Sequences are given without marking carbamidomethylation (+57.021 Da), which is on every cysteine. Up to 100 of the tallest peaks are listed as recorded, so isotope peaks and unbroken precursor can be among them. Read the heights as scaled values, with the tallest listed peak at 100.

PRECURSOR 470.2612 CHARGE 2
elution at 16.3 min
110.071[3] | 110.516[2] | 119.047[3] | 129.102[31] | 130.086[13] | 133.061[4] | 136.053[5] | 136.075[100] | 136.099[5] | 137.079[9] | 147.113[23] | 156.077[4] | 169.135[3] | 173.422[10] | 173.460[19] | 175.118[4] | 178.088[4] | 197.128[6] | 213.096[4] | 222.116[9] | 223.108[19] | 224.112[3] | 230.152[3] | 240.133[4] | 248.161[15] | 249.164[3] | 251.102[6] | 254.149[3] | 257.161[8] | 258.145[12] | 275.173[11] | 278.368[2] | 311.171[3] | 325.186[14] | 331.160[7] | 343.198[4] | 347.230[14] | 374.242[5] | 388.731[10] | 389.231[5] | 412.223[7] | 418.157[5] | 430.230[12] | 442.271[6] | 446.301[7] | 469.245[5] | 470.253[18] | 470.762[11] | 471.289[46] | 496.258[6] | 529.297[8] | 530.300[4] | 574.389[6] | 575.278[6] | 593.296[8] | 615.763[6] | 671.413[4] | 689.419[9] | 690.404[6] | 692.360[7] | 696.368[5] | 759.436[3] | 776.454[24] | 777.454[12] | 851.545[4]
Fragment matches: y(1) 147.113, y(2) 248.161, y(3) 347.230, y(4) 446.301, y(5) 574.389, y(6) 689.419, y(7) 776.454, y(7)^2 388.731, b(2) 251.102, b(5) 593.296, b(6) 692.360, y(1)-H2O 129.102, y(1)-NH3 130.086, y(2)-H2O 230.152, y(6)-H2O 671.413, y(7)-NH3 759.436, b(5)-H2O 575.278, a(2) 223.108, internal SDK 331.160, internal DKV 343.198, internal SDKV 430.230, imm(Y) 136.075, imm(Y) M+1 137.079, a(2) M+1 224.112, y(2) M+1 249.164, y(7)^2 M+1 389.231, y(7) M+1 777.454
Best hit: YSDKVVTK
Reliability: confident, 99%
Modifications: none
Elemental formula: C42H70N10O14
Calculated monoisotopic mass: 938.5073 Da
Explained intensity: 56%
Bond coverage: 7 of 7
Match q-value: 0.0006
Protein match: Small ribosomal subunit protein uS7 (rpsG, Q8RIM0)

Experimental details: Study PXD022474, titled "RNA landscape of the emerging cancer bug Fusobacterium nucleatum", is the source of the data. Source organism: Fusobacterium nucleatum subsp. nucleatum ATCC 23726. Sample conditions: strain: ATCC 23726. The peptides come from proteins digested with trypsin. Instrument and fragmentation method: Orbitrap Fusion, HCD.